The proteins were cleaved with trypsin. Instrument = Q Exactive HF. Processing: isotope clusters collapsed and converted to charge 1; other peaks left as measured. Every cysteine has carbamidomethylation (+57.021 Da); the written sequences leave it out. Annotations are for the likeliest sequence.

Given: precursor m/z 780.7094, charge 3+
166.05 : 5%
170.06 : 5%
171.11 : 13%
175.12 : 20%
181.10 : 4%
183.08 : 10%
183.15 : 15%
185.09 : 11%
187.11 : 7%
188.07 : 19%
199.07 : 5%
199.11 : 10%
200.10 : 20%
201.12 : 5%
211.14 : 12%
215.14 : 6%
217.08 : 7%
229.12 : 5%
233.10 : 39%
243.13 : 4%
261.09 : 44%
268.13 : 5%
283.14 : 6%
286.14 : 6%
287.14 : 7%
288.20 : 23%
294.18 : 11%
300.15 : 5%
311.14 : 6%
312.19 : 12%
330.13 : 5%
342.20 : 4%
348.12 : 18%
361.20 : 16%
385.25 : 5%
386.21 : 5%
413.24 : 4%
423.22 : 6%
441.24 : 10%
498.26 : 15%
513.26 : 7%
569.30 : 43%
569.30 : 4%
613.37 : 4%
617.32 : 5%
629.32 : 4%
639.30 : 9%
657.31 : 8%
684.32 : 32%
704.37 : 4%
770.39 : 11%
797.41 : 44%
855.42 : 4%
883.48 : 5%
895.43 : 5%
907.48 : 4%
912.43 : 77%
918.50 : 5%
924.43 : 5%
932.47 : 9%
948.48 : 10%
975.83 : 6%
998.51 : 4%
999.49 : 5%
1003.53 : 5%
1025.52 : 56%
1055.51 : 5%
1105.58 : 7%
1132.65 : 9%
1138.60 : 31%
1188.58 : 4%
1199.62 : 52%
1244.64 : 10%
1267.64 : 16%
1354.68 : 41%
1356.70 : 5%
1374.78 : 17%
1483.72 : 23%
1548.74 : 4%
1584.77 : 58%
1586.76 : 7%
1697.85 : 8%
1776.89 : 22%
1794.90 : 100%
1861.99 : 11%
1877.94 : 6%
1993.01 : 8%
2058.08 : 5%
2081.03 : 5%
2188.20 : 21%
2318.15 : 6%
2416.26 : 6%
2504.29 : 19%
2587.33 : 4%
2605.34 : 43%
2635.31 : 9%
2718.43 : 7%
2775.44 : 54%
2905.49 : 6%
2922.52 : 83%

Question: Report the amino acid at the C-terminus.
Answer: The residue is arginine (R).

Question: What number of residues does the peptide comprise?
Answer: Its length is 20 residues.

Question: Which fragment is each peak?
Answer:
y1: 175.12
y2: 361.20
y3: 498.26
y4: 569.30
y5: 684.32
y6: 797.41
y7: 912.43
y8: 1025.52
y8^2+: 513.26
y9: 1138.60
y10: 1267.64
y11: 1354.68
y12: 1483.72
y13: 1584.77
y14: 1697.85
y15: 1794.90
y16^2+: 948.48
y17: 1993.01
b2: 261.09
b3: 348.12
y15-H2O: 1776.89
y16-H2O: 1877.94
a2: 233.10
PT-CO internal: 171.11
PT-H2O internal: 181.10
PL-CO internal: 183.15
SP internal: 185.09
ES-H2O internal: 199.07
PT internal: 199.11
LD-CO internal: 201.12
PL internal: 211.14
LT internal: 215.14
ES internal: 217.08
LD internal: 229.12
EL internal: 243.13
SPT-H2O internal: 268.13
SPT internal: 286.14
TPL-H2O internal: 294.18
TPL internal: 312.19
LLD internal: 342.20
TPLT internal: 413.24
PLTE internal: 441.24
PLTESE internal: 657.31

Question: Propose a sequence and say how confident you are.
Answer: MESPTPLTESELLDLDAHWR, 0.99

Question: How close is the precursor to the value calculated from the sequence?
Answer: The deviation from the calculated m/z of 780.7107 is -1.7 ppm.

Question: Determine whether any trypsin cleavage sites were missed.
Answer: No.